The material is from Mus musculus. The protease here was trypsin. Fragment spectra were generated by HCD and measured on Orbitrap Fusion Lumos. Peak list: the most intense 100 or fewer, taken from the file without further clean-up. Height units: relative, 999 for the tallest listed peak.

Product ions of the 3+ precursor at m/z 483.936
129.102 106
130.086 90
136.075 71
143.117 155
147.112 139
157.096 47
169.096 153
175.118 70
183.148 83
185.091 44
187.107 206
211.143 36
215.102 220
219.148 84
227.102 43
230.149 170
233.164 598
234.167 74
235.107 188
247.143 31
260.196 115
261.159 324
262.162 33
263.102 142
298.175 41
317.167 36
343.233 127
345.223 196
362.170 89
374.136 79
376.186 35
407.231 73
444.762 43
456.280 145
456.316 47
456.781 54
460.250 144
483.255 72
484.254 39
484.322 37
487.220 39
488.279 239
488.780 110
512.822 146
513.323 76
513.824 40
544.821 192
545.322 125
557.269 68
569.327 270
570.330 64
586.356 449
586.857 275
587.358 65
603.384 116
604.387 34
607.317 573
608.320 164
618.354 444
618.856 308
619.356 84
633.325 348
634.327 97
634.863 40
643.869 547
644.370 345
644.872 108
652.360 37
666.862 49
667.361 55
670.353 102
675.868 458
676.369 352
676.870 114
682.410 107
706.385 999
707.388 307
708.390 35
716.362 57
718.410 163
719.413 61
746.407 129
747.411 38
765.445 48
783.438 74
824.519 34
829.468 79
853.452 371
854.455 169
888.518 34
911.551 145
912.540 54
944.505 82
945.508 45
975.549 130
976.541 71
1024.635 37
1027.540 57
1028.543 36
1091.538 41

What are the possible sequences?
VDFLSK(me)LPEM(ox)LK (highly likely)

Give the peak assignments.
643.869: y11-CH4SO++
675.868: y11++
586.356: y10-CH4SO++
618.354: y10++
676.369: y11++ 13C
633.325: y5
644.370: y11-CH4SO++ 13C
618.856: y10++ 13C
586.857: y10-CH4SO++ 13C
569.327: y5-CH4SO
488.279: y8++
215.102: b2
187.107: a2
544.821: y9++
512.822: y9-CH4SO++
911.551: y8-CH4SO
456.280: y8-CH4SO++
147.112: y1
975.549: y8
746.407: y6
343.233: y3-CH4SO
545.322: y9++ 13C
260.196: y2
676.870: y11++ 13C2
488.780: y8++ 13C
644.872: y11-CH4SO++ 13C2
682.410: y6-CH4SO
129.102: y1-H2O
634.327: y5 13C
130.086: y1-NH3
362.170: b3
619.356: y10++ 13C2
374.136: PEM(ox) internal
513.323: y9-CH4SO++ 13C
407.231: y3
587.358: y10-CH4SO++ 13C2
570.330: y5-CH4SO 13C
667.361: y11-NH3++
456.781: y8-CH4SO++ 13C
666.862: y11-H2O++
456.316: LSK(me)L internal
444.762: y7++
513.824: y9-CH4SO++ 13C2
487.220: LPEM(ox) internal
747.411: y6 13C
1024.635: y9-CH4SO
317.167: y5++
376.186: DFL internal
888.518: y7
824.519: y7-CH4SO

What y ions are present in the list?
y1, y2, y3, y5, y6, y7, y8, y9, y10 and y11.

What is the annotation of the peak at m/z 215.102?
That's b2 at m/z 215.102, in other words the first 2 residues (VD), charge 1+.

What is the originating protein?
Glutathione S-transferase class-mu 26 kDa isozyme (P08515, Schistosoma japonicum), residues 120 to 131.